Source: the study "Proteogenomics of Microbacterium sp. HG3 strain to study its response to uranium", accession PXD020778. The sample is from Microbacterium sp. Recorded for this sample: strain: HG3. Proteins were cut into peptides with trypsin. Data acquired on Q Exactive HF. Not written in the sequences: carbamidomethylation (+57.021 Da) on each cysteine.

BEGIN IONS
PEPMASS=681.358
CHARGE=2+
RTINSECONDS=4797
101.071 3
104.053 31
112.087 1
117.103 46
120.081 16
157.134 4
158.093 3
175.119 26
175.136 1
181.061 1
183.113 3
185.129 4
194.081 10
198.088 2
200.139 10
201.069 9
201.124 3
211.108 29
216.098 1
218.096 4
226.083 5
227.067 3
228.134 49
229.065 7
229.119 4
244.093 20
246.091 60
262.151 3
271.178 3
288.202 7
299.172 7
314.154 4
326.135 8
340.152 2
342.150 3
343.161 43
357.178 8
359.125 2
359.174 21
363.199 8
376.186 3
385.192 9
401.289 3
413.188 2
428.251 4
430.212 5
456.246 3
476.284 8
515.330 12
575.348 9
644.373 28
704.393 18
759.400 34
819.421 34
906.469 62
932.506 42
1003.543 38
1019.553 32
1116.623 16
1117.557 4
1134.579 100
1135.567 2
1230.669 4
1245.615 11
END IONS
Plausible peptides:
1) MNLALDEVLTSR, 99%
Modifications: none
Elemental formula: C57H100N16O20S
Calculated monoisotopic mass: 1360.7021 Da
Cleavages seen: 11 of 11
Residues whose order the peaks leave open: none
What each peak is: M immonium 104.053; R-NH3 immonium 112.087; y1-NH3+ 158.093; y1+ 175.119; a2+ 218.096; b2-NH3+ 229.065; b2+ 246.091; y2+ 262.151; NLA internal 299.172; b3-NH3+ 342.150; b3+ 359.174; y3+ 363.199; b4-NH3+ 413.188; b4+ 430.212; y4+ 476.284; y5+ 575.348; y6+ 704.393; y7+ 819.421; y8+ 932.506; y9+ 1003.543; y10+ 1116.623; y11+ 1230.669
Another precursor seems to contribute: VQDLFDENILR [z=2] - b2+ 228.134; y2+ 288.202; b3+ 343.161; y3+ 401.289; b4+ 456.246; y4+ 515.330; y5+ 644.373; y6+ 759.400; y7+ 906.469; y8+ 1019.553; y9+ 1134.579